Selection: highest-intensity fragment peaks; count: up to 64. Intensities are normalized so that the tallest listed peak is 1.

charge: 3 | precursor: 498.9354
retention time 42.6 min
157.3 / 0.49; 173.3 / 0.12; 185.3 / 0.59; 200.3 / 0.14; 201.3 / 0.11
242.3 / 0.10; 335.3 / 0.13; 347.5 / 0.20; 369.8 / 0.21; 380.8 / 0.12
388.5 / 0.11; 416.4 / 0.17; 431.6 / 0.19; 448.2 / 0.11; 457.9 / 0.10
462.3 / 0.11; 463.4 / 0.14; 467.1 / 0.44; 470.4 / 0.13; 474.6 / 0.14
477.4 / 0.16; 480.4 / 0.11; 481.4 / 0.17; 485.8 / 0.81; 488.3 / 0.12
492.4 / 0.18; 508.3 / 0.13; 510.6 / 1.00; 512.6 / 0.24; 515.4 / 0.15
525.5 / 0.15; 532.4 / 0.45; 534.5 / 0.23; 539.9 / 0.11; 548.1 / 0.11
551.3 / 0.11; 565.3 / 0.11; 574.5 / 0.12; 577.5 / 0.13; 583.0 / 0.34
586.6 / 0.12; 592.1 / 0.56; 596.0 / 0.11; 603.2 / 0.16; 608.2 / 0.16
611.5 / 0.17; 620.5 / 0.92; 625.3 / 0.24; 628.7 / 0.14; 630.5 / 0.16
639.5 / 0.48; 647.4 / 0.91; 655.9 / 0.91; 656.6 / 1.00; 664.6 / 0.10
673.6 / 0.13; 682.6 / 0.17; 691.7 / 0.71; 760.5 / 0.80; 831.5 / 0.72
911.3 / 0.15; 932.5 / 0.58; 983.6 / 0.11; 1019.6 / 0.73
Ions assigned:
* 185.3 = b2
* 380.8 = y7 2+
* 467.1 = y9 2+
* 510.6 = y10 2+
* 515.4 = y5-NH3
* 532.4 = y5
* 592.1 = y11 2+
* 620.5 = y12 2+
* 647.4 = y6
* 655.9 = y13 2+
* 691.7 = y14 2+
* 760.5 = y7
* 831.5 = y8
* 932.5 = y9
* 1019.6 = y10
Peptide call: LAAGYSTALDTAKGR
Assignment confidence: near certain
PTMs: none | Molecular formula: C64H107N19O22 | Calculated mass: 1493.7838 Da | Precursor mass error: +0.4 ppm | Matched intensity: 50% | Source protein: Microtubule-associated protein 6 (MAP6, A0A6J0V473) | Location: 245-259 | Organism: Pogona vitticeps | Order not shown by the fragments: T11-R15

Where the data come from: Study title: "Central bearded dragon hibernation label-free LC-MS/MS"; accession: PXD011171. The sample was taken from Pogona vitticeps. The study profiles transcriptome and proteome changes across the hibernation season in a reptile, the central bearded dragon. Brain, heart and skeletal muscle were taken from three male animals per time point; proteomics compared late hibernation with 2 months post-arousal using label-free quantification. Digest: trypsin. MS used: Orbitrap Fusion Lumos. The fragment scans are low resolution (about ±0.5 m/z).